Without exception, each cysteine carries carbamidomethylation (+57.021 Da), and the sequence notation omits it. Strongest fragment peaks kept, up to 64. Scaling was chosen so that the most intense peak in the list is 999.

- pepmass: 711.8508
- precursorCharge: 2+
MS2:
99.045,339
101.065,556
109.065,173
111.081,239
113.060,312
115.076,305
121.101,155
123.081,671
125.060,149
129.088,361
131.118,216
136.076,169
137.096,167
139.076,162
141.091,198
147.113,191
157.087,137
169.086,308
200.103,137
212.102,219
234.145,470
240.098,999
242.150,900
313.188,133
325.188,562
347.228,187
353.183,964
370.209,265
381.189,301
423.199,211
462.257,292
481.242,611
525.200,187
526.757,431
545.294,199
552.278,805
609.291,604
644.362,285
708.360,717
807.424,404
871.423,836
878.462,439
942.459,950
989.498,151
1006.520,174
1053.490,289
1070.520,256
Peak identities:
  147.11 y_1 +K
  234.15 y_2 +S
  347.23 y_3 +I
  462.26 y_4 +D
  609.29 y_5 +M(+15.99)
  708.36 y_6 +V
  871.42 y_7 +Y
  942.46 y_8 +A
  1070.52 y_9 +Q
  240.10 b_2 +(-17.03)-QQ
  353.18 b_3 +I
  481.24 b_4 +Q
  552.28 b_5 +A
  545.29 y_5-CH4SO
  644.36 y_6-CH4SO
  807.42 y_7-CH4SO
  878.46 y_8-CH4SO
  1006.52 y_9-CH4SO
  1053.49 y_9-NH3
  526.76 y_9-H2O²⁺
  212.10 a_2
  325.19 a_3
  200.10 internal-QA
  242.15 internal-QI
  313.19 internal-IQA
  370.21 internal-QIQ
  525.20 internal-YVM(+15.99)D
  136.08 Imm-Y
Proposed sequence: (-17.03)-QQIQAYVM(+15.99)DISK
Match confidence: almost certain
PTMs: cyclisation to pyroglutamate on the N-terminus and oxidation on M8
Theoretical neutral mass: 1421.6861 Da
Error: +0.7 ppm
Explained intensity: 71%
Cleavages seen: 10 of 11
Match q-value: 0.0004
Residues the ladder does not order: Q1-Q2

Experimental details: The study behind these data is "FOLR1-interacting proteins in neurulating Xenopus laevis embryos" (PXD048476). The sample was taken from Xenopus laevis. The digesting enzyme was trypsin. Which instrument? Q Exactive.